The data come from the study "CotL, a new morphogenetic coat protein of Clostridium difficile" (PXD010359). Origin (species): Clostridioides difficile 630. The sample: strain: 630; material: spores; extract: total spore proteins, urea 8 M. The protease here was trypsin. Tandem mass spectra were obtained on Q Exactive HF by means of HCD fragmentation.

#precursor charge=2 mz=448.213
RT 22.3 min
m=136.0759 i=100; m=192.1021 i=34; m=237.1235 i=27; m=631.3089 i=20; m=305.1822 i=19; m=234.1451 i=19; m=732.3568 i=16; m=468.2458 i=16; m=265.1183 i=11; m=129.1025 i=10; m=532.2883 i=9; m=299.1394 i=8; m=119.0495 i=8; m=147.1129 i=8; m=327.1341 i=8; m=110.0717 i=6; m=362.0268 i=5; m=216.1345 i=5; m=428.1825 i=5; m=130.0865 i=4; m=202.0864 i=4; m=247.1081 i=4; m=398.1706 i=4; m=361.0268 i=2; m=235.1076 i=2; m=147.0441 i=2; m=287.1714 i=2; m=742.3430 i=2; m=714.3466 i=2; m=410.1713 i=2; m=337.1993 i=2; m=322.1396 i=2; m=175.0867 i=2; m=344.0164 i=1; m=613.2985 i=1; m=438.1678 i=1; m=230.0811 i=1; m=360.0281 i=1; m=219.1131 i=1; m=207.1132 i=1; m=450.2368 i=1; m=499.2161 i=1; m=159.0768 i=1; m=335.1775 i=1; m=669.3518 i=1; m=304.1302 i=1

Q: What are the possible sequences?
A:
1. YTYYASK | 0.99

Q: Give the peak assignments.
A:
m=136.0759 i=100 imm Y; m=192.1021 i=34 ?; m=237.1235 i=27 a2; m=631.3089 i=20 y5; m=305.1822 i=19 y3; m=234.1451 i=19 y2; m=732.3568 i=16 y6; m=468.2458 i=16 y4; m=265.1183 i=11 b2; m=129.1025 i=10 y1-H2O; m=532.2883 i=9 ?; m=299.1394 i=8 int(YY-CO); m=119.0495 i=8 ?; m=147.1129 i=8 y1; m=327.1341 i=8 int(YY); m=110.0717 i=6 ?; m=362.0268 i=5 ?; m=216.1345 i=5 y2-H2O; m=428.1825 i=5 b3; m=130.0865 i=4 y1-NH3; m=202.0864 i=4 ?; m=247.1081 i=4 b2-H2O; m=398.1706 i=4 int(YYA); m=361.0268 i=2 ?; m=235.1076 i=2 int(YA); m=147.0441 i=2 ?; m=287.1714 i=2 y3-H2O; m=742.3430 i=2 ?; m=714.3466 i=2 y6-H2O; m=410.1713 i=2 b3-H2O; m=337.1993 i=2 ?; m=322.1396 i=2 int(YAS); m=175.0867 i=2 ?; m=344.0164 i=1 ?; m=613.2985 i=1 y5-H2O; m=438.1678 i=1 ?; m=230.0811 i=1 ?; m=360.0281 i=1 ?; m=219.1131 i=1 ?; m=207.1132 i=1 int(YA-CO); m=450.2368 i=1 y4-H2O; m=499.2161 i=1 int(TYYA); m=159.0768 i=1 int(AS); m=335.1775 i=1 ?; m=669.3518 i=1 ?; m=304.1302 i=1 int(YAS-H2O)